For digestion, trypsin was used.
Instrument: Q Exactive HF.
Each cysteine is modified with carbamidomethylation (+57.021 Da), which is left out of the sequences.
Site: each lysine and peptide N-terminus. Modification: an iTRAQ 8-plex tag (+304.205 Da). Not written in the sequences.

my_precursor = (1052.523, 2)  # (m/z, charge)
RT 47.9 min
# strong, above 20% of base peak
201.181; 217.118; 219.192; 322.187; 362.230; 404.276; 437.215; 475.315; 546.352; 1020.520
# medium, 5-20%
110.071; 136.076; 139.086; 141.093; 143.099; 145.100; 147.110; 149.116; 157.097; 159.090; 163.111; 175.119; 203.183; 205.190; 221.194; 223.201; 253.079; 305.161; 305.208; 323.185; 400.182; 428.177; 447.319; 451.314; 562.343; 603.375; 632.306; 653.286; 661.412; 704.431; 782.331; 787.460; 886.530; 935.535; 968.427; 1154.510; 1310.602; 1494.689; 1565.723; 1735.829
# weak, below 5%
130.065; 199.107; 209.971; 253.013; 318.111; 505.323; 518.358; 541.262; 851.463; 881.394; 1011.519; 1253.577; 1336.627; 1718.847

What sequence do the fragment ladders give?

The 2+ precursor at m/z 1052.523 corresponds to a neutral mass of 2103.031 Da.

y-ion series, C-terminus onward, starting at 19.018 (water plus a proton):
y1 175.119: +156.101 = R
y2 322.187: +147.068 = F
y3 437.215: +115.028 = D
y5 653.286: +216.071 = a mass that would fit D + T, or E + S
y6 782.331: +129.045 = E
y7 881.394: +99.063 = V
y8 968.427: +87.033 = S
y9 1154.510: +186.083 = W
y10 1253.577: +99.067 = V
Step from the final y ion to the whole peptide (MH+): 850.46 = a stretch that the mass alone does not identify

From the N-terminus, the b series, with one proton (1.007) as its origin:
b1 362.230: +361.223 = G with the terminal +304.21
b2 475.315: +113.085 = L/I
b3 546.352: +71.037 = A
b4 603.375: +57.023 = G
b5 704.431: +101.056 = T
b6 851.463: +147.032 = M(+15.99)

Together the steps give GLAGTM[Oxidation]VWSVE{216.071}DFR, with each open stretch written as its mass. Read L as L or I.

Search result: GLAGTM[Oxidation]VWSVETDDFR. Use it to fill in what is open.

- TD: calculated 216.075, observed 216.071
Its calculated mass is 2103.025 Da, and the precursor gives 2103.031.

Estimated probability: 99%
Explained peaks:
175.119,y1 +R
322.187,y2 +F
437.215,y3 +D
653.286,y5 +TD
782.331,y6 +E
881.394,y7 +V
968.427,y8 +S
1154.510,y9 +W
1253.577,y10 +V
362.230,b1 +G
475.315,b2 +L
546.352,b3 +A
603.375,b4 +G
704.431,b5 +T
851.463,b6 +M[Oxidation]
305.161,y2-NH3
1494.689,y13-CH4SO
1565.723,y14-CH4SO
787.460,b6-CH4SO
886.530,b7-CH4SO
1718.847,b14-CH4SO
447.319,a2
518.358,a3
1020.520,parent-CH4SO(2+)
159.090,W immonium